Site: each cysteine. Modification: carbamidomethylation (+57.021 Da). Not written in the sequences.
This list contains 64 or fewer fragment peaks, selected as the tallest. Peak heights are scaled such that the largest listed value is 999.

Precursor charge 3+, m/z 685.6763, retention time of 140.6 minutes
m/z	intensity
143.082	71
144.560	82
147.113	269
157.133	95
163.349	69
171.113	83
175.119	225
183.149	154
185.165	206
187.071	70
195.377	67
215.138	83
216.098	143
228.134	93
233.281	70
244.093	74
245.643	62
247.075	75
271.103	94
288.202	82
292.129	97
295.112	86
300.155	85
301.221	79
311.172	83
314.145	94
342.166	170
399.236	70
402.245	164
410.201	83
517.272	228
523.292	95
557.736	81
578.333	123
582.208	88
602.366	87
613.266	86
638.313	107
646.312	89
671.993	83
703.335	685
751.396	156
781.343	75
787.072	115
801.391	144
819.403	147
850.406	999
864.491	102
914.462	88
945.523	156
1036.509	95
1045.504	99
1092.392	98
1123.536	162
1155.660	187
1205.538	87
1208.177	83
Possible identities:
#1 AANGIYQTLSSVFGEDNIR (prob. 0.99)
Modifications: none | Error: +0.1 ppm | Share of listed intensity explained: 50% | Backbone bonds with an ion: 12 of 18 | Source protein: BRI3-binding protein (bri3bp, A0A8C4GU39) | Protein positions: 37-55 | Taxon: Dicentrarchus labrax | Precursor neutral mass: 2054.007 Da
Assigned peaks:
143.082	71	b2
144.560	82	none
147.113	269	none
157.133	95	none
163.349	69	none
171.113	83	int. GI
175.119	225	y1
183.149	154	none
185.165	206	none
187.071	70	int. GE
195.377	67	none
215.138	83	int. TL
216.098	143	none
228.134	93	int. NI
233.281	70	none
244.093	74	none
245.643	62	none
247.075	75	none
271.103	94	none
288.202	82	y2
292.129	97	int. YQ
295.112	86	none
300.155	85	none
301.221	79	none
311.172	83	none
314.145	94	b4
342.166	170	none
399.236	70	none
402.245	164	y3
410.201	83	b5-NH3
517.272	228	y4
523.292	95	none
557.736	81	none
578.333	123	none
582.208	88	none
602.366	87	none
613.266	86	none
638.313	107	y17+++
646.312	89	y5
671.993	83	none
703.335	685	y6
751.396	156	none
781.343	75	none
787.072	115	none
801.391	144	b8-H2O
819.403	147	b8
850.406	999	y7
864.491	102	none
914.462	88	b9-H2O
945.523	156	none
1036.509	95	y9
1045.504	99	none
1092.392	98	none
1123.536	162	y10
1155.660	187	none
1205.538	87	none
1208.177	83	none

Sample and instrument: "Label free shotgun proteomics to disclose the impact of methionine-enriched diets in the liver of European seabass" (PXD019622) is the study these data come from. The sample under study is from Dicentrarchus labrax. Sample details: material: liver; time: 85 days of feeding. Proteins were cut into peptides with trypsin. Acquired on Q Exactive.